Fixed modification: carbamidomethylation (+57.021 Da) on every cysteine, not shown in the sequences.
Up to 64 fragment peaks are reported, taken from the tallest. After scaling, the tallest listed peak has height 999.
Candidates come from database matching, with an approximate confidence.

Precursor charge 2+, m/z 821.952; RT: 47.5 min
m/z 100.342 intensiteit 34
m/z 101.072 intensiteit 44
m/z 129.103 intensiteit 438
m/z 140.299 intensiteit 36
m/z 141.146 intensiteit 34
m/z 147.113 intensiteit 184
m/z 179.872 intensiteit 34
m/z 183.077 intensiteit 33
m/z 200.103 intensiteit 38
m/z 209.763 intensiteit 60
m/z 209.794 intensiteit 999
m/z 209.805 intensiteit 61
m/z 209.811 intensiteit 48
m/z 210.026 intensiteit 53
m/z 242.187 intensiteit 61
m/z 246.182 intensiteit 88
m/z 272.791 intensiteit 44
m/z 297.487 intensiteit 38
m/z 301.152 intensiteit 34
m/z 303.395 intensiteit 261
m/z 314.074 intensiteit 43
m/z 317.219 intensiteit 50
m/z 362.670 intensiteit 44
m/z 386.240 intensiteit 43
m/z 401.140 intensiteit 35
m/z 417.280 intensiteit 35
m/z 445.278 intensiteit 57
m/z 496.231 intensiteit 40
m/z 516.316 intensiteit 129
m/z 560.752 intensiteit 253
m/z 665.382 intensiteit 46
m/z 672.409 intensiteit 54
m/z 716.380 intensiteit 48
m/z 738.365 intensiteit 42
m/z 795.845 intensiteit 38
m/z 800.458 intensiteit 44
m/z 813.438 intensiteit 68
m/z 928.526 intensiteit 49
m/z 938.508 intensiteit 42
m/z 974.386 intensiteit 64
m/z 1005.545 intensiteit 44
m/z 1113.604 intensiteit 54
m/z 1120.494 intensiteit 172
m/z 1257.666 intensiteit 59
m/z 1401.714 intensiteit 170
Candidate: LKGSGSGQQQGVAQAVK [99%]
Mods: none; Theoretical neutral mass: 1641.8798 Da; Matched intensity: 37%; Bonds covered: 11 of 16; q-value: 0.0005; Order not shown by the fragments: L1-K2, G3-S4, G5-S6, G7-Q8, G11-V12
What each peak is: imm. Q at 101.072; y_1-H2O at 129.103; y_1 at 147.113; b_2 at 242.187; y_2 at 246.182; y_3 at 317.219; b_4 at 386.240; y_4 at 445.278; y_5 at 516.316; y_7 at 672.409; y_8 at 800.458; precursor-NH3^2+ at 813.438; y_9 at 928.526; y_11 at 1113.604; y_13 at 1257.666; y_15 at 1401.714

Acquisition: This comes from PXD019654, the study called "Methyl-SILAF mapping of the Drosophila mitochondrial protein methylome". Sample origin: Drosophila melanogaster. Cleavage enzyme: trypsin. Fragmentation | HCD.